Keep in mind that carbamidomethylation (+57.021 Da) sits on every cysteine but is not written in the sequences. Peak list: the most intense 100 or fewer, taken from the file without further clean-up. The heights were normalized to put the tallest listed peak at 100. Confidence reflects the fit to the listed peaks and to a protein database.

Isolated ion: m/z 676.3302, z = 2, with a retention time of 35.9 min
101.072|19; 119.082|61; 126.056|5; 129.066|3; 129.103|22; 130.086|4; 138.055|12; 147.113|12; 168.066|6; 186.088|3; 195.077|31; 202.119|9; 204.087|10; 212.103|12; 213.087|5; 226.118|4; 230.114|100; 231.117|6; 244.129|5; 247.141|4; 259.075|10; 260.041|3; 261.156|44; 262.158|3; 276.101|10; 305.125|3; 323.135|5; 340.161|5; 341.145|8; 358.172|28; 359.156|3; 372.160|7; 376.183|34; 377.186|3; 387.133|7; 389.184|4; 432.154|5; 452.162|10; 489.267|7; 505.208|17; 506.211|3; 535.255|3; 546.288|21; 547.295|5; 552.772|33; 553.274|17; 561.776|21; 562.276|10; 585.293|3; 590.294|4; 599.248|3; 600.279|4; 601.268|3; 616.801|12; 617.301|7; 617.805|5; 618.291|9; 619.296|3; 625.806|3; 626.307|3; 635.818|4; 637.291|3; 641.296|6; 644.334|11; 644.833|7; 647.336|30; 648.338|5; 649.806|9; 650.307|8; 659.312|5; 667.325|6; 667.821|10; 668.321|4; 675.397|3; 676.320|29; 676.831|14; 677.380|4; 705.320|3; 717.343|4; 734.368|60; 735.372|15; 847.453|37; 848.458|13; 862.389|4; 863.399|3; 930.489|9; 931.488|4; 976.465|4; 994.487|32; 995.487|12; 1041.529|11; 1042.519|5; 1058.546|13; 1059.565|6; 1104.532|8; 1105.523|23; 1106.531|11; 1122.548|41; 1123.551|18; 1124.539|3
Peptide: TQQM[Oxidation]LSTGIDNK (very strong)
PTMs: oxidation on M4; Monoisotopic mass: 1350.6449 Da; Intensity explained: 74%; Bond coverage: 11 of 11; Protein match: Small ribosomal subunit protein uS13 (WBGene00277091, A0A454XYS4); Organism: Pristionchus pacificus; Order taken from the database: none
Identified fragments:
  147.113 y1
  261.156 y2
  376.183 y3
  489.267 y4
  546.288 y5
  647.336 y6
  734.368 y7
  847.453 y8
  994.487 y9
  1122.548 y10
  561.776 y10^2
  625.806 y11^2
  230.114 b2
  358.172 b3
  505.208 b4
  618.291 b5
  705.320 b6
  129.103 y1-18
  130.086 y1-17
  244.129 y2-17
  359.156 y3-17
  717.343 y7-17
  930.489 y9-64
  1058.546 y10-64
  1104.532 y10-18
  1105.523 y10-17
  552.772 y10-18^2
  616.801 y11-18^2
  212.103 b2-18
  213.087 b2-17
  340.161 b3-18
  341.145 b3-17
  600.279 b5-18
  601.268 b5-17
  202.119 a2
  590.294 a5
  644.334 prec-64^2
  667.325 prec-18^2
  667.821 prec-17^2
  276.101 internal QM[Oxidation]
  389.184 internal QM[Oxidation]L
  101.072 imm Q
  231.117 b2 isotope
  262.158 y2 isotope
  377.186 y3 isotope
  506.211 b4 isotope
  547.295 y5 isotope
  553.274 y10-18^2 isotope
  562.276 y10^2 isotope
  617.301 y11-18^2 isotope
  617.805 y11-18^2 2nd isotope
  619.296 b5 isotope
  626.307 y11^2 isotope
  644.833 prec-64^2 isotope
  648.338 y6 isotope
  668.321 prec-17^2 isotope
  735.372 y7 isotope
  848.458 y8 isotope
  931.488 y9-64 isotope
  995.487 y9 isotope
  1106.531 y10-17 isotope
  1123.551 y10 isotope

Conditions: Organisms in this study: Caenorhabditis briggsae and Pristionchus pacificus. Experimental condition: material: whole animals (gravid adults); genotype: wild type; treatment: IgG control (rabbit IgG); time: adult; extract: immunoprecipitation. Enzyme used for proteolysis: trypsin. Acquisition details: instrument Q Exactive Plus, fragmentation HCD.